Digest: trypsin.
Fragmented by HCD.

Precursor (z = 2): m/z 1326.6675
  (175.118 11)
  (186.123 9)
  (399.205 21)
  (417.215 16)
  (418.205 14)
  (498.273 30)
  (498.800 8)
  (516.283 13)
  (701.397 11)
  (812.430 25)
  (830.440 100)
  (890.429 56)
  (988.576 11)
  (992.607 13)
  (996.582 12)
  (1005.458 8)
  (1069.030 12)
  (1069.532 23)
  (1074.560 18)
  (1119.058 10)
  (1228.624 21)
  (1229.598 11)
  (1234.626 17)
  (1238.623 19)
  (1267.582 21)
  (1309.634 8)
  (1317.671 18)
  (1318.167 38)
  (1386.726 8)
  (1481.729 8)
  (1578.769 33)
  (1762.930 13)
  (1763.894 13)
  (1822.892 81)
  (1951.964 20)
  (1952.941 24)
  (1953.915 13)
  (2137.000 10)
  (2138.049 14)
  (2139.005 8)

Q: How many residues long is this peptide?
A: Length: 23 residues.

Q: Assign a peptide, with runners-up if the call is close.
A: ALMTVGKEPFPTIYVDSQKENER
Conf.: near certain
Not ruled out: none in contention

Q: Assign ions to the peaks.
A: y1 = 175.118 | GK internal = 186.123 | b4-18 = 399.205 | b4 = 417.215 | y3 = 418.205 | b5-18 = 498.273 | b5 = 516.283 | b7 = 701.397 | b8-18 = 812.430 | b8 = 830.440 | y7 = 890.429 | y8 = 1005.458 | y18^2 = 1069.030 | y18^2 13C = 1069.532 | b10 = 1074.560 | y10 = 1267.582 | prec-18^2 = 1317.671 | prec-17^2 = 1318.167 | y12 = 1481.729 | y13 = 1578.769 | y15 = 1822.892

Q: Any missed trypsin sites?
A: The chain stayed uncut after K7 and K19, which makes 2.

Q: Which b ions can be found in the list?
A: b4, b5, b7, b8 and b10.